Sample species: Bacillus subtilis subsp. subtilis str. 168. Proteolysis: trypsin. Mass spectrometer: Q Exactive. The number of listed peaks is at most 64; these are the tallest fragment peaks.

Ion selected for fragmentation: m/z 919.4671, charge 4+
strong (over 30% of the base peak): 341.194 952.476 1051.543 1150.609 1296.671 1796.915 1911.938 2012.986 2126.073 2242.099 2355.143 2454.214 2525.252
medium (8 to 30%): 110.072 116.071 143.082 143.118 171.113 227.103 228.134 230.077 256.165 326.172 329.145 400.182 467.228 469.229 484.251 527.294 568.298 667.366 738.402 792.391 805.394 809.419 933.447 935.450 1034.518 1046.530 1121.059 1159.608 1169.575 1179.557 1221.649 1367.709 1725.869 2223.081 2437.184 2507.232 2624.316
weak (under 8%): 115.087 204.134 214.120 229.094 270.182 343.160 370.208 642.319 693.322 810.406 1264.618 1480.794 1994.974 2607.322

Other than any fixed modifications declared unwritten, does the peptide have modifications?
Yes. Modification(s): methylation on E9.

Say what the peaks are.
204.134 y2
341.194 y3
527.294 y5
642.319 y6
933.447 y8
467.228 y8^2
1046.530 y9
1159.608 y10
1296.671 y11
1367.709 y12
1480.794 y13
1725.869 y15
1796.915 y16
1911.938 y17
2012.986 y18
2126.073 y19
1121.059 y20^2
2355.143 y21
2454.214 y22
2525.252 y23
2624.316 y24
143.082 b2
256.165 b3
370.208 b4
484.251 b5
809.419 b8
952.476 b9
1051.543 b10
1150.609 b11
1221.649 b12
1994.974 y18-18
2223.081 y20-18
2437.184 y22-17
2507.232 y23-18
693.322 b7-17
792.391 b8-17
935.450 b9-17
1034.518 b10-17
115.087 a2
143.118 int. VA-28
171.113 int. VA
214.120 int. VN
227.103 int. PE
228.134 int. LN
229.094 int. NN
230.077 int. ND
270.182 int. VVA
326.172 int. PEV
329.145 int. VND
343.160 int. NDL
400.182 int. AVND
469.229 int. PEVE[Methyl]
568.298 int. PEVE[Methyl]V
667.366 int. PEVE[Methyl]VV
110.072 imm. H

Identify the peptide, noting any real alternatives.
AALNNPEVE[Methyl]VVAVNDLTDANMLAHLLQYDSVHGK
How sure: probable, 90%
Could also be: none